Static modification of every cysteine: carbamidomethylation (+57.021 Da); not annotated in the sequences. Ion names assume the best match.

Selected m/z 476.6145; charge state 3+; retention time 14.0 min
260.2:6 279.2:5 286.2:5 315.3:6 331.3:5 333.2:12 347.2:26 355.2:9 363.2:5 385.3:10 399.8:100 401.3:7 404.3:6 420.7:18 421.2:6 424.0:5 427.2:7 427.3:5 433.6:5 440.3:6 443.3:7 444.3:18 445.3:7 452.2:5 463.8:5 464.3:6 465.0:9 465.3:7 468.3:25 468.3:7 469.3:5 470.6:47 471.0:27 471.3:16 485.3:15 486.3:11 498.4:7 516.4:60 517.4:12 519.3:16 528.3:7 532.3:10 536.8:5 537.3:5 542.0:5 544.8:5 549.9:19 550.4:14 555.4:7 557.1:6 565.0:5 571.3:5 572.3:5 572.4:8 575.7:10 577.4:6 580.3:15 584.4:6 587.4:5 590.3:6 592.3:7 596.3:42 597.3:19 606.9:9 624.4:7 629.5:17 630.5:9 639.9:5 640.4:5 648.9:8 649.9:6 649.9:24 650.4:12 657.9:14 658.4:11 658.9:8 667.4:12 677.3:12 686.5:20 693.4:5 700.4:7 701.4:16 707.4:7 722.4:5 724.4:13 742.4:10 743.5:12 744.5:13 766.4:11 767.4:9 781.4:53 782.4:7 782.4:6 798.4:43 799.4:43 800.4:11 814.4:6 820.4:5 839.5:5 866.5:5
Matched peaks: 260.2 (y2 +KL), 331.3 (y3 +A), 516.4 (y5 +GK), 629.5 (y6 +I), 686.5 (y7 +G), 743.5 (y8 +G), 649.9 (y13^2+), 742.4 (b7), 799.4 (b8 +G), 485.3 (b10^2+ +IG), 648.9 (b13^2+ +KAK), 468.3 (b4-H2O), 596.3 (b5-H2O), 667.4 (b6-H2O), 781.4 (b8-H2O), 470.6 (precursor-H2O^3+), 517.4 (y5 isotope), 597.3 (b5-H2O isotope), 782.4 (b8-H2O isotope), 800.4 (b8 isotope)
First choice: ESIRQAGGIGKAKL
Estimated confidence: 0.99
Formula: C61H110N20O19; Calculated monoisotopic mass: 1426.8256 Da; Neutral mass: 1426.822 Da; Residues the ladder does not order: S2-A6

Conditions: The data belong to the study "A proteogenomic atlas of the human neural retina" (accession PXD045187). The sample was obtained from Homo sapiens. Retina homogenised, reduced/alkylated, in-solution digestion with trypsin, chymotrypsin or LysC+AspN; Evosep One C18 (30 samples/day), timsTOF Pro 2, positive mode dda-PASEF. Recorded for this sample: material: neural retina; clinical group: healthy (no visual impairment). The digestion used chymotrypsin. Measured on timsTOF Pro 2. Fragment masses are of low resolution, good to about 0.5 m/z.